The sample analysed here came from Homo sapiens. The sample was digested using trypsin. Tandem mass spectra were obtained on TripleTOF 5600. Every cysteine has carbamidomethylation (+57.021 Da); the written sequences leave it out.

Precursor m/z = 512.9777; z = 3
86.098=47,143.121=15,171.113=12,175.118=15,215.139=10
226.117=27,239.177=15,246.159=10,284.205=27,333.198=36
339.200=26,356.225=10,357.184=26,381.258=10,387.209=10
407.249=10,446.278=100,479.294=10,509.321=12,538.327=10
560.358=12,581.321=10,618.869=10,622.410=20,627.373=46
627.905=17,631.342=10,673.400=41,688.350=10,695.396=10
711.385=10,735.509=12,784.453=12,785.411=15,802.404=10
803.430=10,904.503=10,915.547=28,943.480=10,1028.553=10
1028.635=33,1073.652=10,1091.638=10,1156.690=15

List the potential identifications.
GLLPQILENLLSAR
Match probability: 0.99

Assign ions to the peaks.
* 175.12 = y1+
* 246.16 = y2+
* 446.28 = y4+
* 673.40 = y6+
* 915.55 = y8+
* 1028.64 = y9+
* 1156.69 = y10+
* 627.37 = y11++
* 171.11 = b2+
* 381.26 = b4+
* 509.32 = b5+
* 1091.64 = b10+
* 785.41 = y7-NH3+
* 1073.65 = b10-H2O+
* 143.12 = a2+
* 86.10 = Imm-L/I

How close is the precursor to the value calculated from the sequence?
Theoretical m/z 512.9751; mass error +5.0 ppm.

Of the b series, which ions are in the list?
b2, b4, b5 and b10.

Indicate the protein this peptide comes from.
DNA polymerase delta catalytic subunit (POLD1, P28340), residues 654 to 667.